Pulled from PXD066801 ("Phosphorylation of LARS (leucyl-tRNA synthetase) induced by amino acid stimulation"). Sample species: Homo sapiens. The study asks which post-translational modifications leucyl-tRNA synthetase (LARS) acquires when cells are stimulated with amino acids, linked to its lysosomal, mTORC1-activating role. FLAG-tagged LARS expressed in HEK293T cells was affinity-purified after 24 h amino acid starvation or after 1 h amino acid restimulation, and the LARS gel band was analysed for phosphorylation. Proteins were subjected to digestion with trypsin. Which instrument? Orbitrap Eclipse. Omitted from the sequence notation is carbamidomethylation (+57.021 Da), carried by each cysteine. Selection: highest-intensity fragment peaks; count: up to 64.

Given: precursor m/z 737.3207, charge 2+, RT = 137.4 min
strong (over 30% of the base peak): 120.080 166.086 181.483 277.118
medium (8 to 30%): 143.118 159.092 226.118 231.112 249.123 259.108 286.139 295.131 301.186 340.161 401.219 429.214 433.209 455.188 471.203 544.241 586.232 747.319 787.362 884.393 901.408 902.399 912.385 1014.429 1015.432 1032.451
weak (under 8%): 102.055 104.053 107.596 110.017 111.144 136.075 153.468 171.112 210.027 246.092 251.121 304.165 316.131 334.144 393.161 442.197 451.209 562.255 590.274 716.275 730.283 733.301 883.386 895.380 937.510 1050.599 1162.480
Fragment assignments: 166.086 -> y1 +F, 295.131 -> y2 +E, 442.197 -> y3 +F, 912.385 -> y7, 277.118 -> b2 +EF, 334.144 -> b3 +G, 562.255 -> b5 +ID, 787.362 -> b7 +PQ, 901.408 -> b8 +N, 1032.451 -> b9 +M, 895.380 -> y7-NH3, 259.108 -> b2-H2O, 316.131 -> b3-H2O, 429.214 -> b4-H2O, 544.241 -> b5-H2O, 883.386 -> b8-H2O, 884.393 -> b8-NH3, 1014.429 -> b9-H2O, 1015.432 -> b9-NH3, 1162.480 -> b10-NH3, 102.055 -> a1, 249.123 -> a2, 143.118 -> int. GI-CO, 171.112 -> int. GI, 226.118 -> int. PQ, 246.092 -> int. NM, 286.139 -> int. GID, 340.161 -> int. PQN, 393.161 -> int. NMF, 433.209 -> int. FGID, 455.188 -> int. DPQN, 471.203 -> int. PQNM, 747.319 -> int. PQNMFE, 104.053 -> imm M, 120.080 -> imm F
Top hit: EFGIDPQNMFEF
P(correct): 0.99
Modifications: none; Monoisotopic mass: 1472.6282 Da; Precursor mass error: -0.9 ppm; Intensity explained: 75%; Backbone bonds with an ion: 8 of 11; Taxon: Homo sapiens; Neutral mass: 1472.627 Da; Order taken from the database: E1-F2, I4-D5, P6-Q7